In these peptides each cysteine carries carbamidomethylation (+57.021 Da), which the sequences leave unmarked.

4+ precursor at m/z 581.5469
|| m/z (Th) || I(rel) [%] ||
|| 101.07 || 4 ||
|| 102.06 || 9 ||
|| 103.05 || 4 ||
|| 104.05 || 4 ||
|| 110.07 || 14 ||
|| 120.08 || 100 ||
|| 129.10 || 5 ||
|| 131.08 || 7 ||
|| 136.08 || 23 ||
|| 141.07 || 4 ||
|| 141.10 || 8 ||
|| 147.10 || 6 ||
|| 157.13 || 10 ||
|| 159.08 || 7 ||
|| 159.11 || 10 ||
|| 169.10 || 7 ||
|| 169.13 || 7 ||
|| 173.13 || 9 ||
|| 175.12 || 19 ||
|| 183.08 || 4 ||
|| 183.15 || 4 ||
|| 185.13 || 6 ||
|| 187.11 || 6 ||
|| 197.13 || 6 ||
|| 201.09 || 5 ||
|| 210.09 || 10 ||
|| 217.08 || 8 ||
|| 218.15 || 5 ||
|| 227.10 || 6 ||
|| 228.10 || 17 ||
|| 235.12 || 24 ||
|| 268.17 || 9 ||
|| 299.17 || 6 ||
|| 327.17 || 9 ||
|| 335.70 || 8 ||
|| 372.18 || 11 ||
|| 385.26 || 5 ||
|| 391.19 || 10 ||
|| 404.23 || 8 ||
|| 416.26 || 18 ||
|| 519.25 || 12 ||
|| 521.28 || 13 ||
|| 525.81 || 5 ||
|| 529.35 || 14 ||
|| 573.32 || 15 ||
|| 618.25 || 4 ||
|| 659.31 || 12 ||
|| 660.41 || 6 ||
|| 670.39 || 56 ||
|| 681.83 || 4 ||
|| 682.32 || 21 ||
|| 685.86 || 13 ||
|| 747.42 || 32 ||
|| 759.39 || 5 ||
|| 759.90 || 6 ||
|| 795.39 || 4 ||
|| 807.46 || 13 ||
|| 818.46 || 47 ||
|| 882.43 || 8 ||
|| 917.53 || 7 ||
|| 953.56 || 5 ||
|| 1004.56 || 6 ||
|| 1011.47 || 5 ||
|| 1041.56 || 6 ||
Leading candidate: APVYNNFFSELPHHPPSTLR
Match confidence: 90%
Chemical formula: C108H155N29O29
Calculated mass: 2322.1546 Da
Explained intensity: 49%
Bond coverage: 9 of 19
Neutral mass: 2322.158 Da
Identified fragments: {"102.06": "immonium E", "110.07": "immonium H", "120.08": "immonium F", "136.08": "immonium Y", "141.10": "a2", "169.10": "b2", "169.13": "int. PV-CO", "175.12": "y1", "197.13": "int. PV", "217.08": "int. SE", "235.12": "int. PH", "268.17": "b3", "335.70": "y6^2", "372.18": "int. PHH", "404.23": "y7^2", "521.28": "y9^2", "659.31": "b6", "670.39": "y6", "685.86": "y12^2", "759.39": "y13^2", "759.90": "y13^2+i", "1041.56": "y9"}
Likely also present: GTSVASMLGALR/2 at m/z 581.82, with b2 159.08, y4 416.26, y5 529.35, y7 747.42, y8 818.46, y9 917.53, y10 1004.56

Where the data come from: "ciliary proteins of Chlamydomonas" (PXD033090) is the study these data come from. This one is from Chlamydomonas reinhardtii. The study asks how different transition zone proteins control the protein composition of cilia in Chlamydomonas reinhardtii. Cilia were isolated from wild type and three transition zone mutants (tctn1, cep290, nphp4) and profiled by label-free proteomics. Proteins were digested with trypsin. Mass spectrometer: Q Exactive HF. Fragmentation method: HCD.